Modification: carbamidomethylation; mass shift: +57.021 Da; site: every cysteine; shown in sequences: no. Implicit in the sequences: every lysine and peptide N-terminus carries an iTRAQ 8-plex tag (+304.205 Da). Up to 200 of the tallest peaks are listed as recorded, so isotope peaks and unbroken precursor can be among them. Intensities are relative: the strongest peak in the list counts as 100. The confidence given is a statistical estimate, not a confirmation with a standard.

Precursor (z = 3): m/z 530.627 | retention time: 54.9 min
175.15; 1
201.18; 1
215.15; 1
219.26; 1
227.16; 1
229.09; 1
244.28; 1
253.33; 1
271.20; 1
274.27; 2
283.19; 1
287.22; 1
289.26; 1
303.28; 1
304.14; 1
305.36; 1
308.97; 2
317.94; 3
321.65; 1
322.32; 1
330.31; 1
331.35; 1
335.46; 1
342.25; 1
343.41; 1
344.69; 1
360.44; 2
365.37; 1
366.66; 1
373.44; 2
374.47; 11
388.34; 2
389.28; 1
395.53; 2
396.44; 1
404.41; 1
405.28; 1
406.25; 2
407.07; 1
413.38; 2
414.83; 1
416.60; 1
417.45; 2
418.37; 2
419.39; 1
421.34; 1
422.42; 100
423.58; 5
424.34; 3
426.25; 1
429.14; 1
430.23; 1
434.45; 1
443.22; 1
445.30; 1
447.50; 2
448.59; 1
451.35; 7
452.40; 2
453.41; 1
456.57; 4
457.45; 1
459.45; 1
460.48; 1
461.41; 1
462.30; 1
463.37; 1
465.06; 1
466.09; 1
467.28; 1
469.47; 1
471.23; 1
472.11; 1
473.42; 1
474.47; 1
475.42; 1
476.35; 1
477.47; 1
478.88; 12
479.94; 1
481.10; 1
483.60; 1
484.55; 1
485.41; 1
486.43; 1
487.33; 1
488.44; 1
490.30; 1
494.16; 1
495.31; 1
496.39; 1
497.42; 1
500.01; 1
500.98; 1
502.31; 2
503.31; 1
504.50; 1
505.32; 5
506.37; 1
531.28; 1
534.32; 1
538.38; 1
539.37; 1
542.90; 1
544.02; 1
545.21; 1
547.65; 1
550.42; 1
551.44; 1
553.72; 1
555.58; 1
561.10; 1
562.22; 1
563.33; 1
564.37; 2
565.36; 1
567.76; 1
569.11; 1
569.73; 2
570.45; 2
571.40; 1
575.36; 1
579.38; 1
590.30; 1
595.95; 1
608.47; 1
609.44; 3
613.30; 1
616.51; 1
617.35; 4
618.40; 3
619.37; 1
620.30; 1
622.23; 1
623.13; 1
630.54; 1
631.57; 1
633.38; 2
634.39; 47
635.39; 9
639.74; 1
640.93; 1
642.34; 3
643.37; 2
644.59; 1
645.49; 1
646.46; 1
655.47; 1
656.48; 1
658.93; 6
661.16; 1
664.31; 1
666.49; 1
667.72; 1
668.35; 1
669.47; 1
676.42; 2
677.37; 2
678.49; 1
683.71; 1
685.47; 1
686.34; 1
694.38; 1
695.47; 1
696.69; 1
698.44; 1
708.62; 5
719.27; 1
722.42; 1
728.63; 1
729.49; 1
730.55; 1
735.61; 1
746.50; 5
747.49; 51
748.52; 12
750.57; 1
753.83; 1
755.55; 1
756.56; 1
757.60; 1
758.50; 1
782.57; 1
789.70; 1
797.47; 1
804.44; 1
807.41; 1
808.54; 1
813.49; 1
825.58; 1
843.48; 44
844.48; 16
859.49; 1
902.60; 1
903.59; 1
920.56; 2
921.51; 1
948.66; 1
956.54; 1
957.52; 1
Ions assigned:
y5 617.35
y6 +E 746.50
y7 +P 843.48
y7^2 422.42
y8^2 +I 478.88
b2 +TV 505.32
b3 +E 634.39
b4 +I 747.49
b4^2 374.47
b8^2 609.44
b9^2 +V 658.93
b10^2 +V 708.62
b2 iso1 506.37
b3 iso1 635.39
b4 iso1 748.52
Call: TVEIPEDEVVR (0.99)
Formula: C62[13C]7H116N17[15N]O24
Monoisotopic mass: 1588.8615 Da
Backbone bonds with an ion: 8 of 10
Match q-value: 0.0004
Protein: Protein LYRIC (Mtdh, Q9Z1W6)

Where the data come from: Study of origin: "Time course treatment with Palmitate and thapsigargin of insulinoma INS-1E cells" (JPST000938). This one is from Rattus rattus. Recorded for this sample: material: INS-1E insulinoma cells; strain: INS-1E. The digestion used trypsin. Spectra from LTQ Orbitrap Velos, fragmentation method CID. Fragment tolerance: 0.5 m/z.